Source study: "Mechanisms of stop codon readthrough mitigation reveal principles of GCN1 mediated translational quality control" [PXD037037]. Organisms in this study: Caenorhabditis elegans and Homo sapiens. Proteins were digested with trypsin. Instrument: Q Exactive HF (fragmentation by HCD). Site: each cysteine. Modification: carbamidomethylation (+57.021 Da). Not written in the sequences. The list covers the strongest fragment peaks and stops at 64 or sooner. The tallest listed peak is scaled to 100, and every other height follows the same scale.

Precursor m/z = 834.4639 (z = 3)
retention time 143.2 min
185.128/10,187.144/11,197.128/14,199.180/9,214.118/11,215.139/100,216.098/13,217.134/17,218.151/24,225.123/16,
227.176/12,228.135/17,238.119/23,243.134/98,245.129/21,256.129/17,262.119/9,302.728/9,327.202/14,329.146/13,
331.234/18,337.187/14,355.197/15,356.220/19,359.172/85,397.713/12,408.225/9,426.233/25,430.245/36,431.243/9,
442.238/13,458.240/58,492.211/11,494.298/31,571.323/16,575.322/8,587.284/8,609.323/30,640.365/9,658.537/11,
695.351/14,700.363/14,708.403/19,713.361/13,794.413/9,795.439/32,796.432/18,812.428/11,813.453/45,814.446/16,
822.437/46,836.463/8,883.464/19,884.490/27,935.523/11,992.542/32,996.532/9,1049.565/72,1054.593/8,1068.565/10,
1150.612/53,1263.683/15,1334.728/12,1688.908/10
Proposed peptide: EILPFNVPGTVALTGGINVDYLAK (secure, 99%)
PTMs: none
Calculated monoisotopic mass: 2500.3577 Da
Error: +4.9 ppm
Matched intensity: 79%
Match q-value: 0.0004
Protein match: Candidate secreted effector protein (y62h9a.3, Q9XWT5)
Fragment matches:
215.139	a2
243.134	b2
359.172	int PFN
1049.565	y10
458.240	int PFNV
1150.612	y11
822.437	y7
813.453	b7
795.439	b7-H2O
992.542	y9
494.298	y4
609.323	y5
426.233	int PGTVA
218.151	y2
238.119	int PGT-H2O
245.129	int PF
708.403	y6
356.220	b3
796.432	y16++
331.234	y3
217.134	int PF-CO
228.135	int IN
256.129	int PGT
225.123	b2-H2O
355.197	int VPGT
1263.683	y12
197.128	int VP
327.202	int INV
216.098	int TGG
329.146	int NVD
1334.728	y13
227.176	int IL
214.118	int NV
492.211	int NVDY
935.523	y8
1688.908	y17
185.128	int AL
1068.565	b10
199.180	int IL-CO
262.119	int FN
836.463	y17-NH3++